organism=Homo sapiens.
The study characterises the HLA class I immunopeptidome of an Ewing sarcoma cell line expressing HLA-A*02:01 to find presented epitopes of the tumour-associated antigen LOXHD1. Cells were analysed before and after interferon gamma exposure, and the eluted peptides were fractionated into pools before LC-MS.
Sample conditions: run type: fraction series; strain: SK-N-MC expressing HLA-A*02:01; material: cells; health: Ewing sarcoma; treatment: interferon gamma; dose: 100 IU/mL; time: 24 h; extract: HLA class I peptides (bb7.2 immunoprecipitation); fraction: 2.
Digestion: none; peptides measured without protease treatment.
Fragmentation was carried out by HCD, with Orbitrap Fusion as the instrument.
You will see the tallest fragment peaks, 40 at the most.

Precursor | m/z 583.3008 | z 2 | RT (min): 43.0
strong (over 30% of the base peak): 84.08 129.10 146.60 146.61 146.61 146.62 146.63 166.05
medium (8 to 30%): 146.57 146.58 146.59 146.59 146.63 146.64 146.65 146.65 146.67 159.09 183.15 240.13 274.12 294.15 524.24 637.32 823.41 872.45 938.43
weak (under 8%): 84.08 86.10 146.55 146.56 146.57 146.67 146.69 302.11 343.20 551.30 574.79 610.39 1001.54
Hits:
  KVDWLTEKM[Oxidation] (prob. 99%)
PTMs: oxidation on M9
Theoretical neutral mass: 1164.5849 Da
Precursor error: +1.8 ppm
Intensity explained: 25%
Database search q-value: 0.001
Explained peaks: 84.08 immonium K-NH3, 166.05 y1, 938.43 y7, 524.24 y4, 294.15 y2, 159.09 immonium W, 823.41 y6, 637.32 y5, 872.45 b7, 86.10 immonium L/I, 343.20 b3, 551.30 prec-CH4SO²⁺